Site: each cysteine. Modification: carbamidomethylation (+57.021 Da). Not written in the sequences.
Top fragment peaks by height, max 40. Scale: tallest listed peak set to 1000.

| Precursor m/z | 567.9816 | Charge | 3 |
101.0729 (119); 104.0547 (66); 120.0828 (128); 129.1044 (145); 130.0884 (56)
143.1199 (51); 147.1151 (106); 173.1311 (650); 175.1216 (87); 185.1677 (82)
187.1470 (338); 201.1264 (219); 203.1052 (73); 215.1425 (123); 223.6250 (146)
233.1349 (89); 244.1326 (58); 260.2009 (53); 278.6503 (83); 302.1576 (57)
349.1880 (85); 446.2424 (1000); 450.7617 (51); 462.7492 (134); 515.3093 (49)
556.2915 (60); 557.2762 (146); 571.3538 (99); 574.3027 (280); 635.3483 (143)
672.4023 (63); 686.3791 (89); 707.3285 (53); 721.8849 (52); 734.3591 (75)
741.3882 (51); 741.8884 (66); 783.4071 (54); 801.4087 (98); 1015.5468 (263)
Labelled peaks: {"y1 +R": 175.1216, "y3 +SS": 349.1880, "y4 +P": 446.2424, "y4 2+": 223.6250, "y5 +Q": 574.3027, "b2 +TL": 215.1425, "b5 +DKI": 571.3538, "b6 +T": 672.4023, "b8 2+ +LD": 450.7617, "b9 +D": 1015.5468, "y5-H2O": 556.2915, "y5-NH3": 557.2762, "y5-H2O 2+": 278.6503, "a2": 187.1470, "int(DK)": 244.1326, "Q immonium": 101.0729}
Top hit: TLDKITLDDIQPSSR
Reliability: almost certain, 99%
PTMs: none; Elemental formula: C72H124N20O27; Theoretical neutral mass: 1700.8945 Da; Precursor error: +16.7 ppm; Matched intensity: 53%; Cleavages seen: 9 of 14; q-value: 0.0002; Stretches of unproven order: T1-L2, D3-I5, L7-D8

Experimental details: Cleavage enzyme: trypsin. The instrument was Q Exactive HF-X, and the fragmentation method was HCD.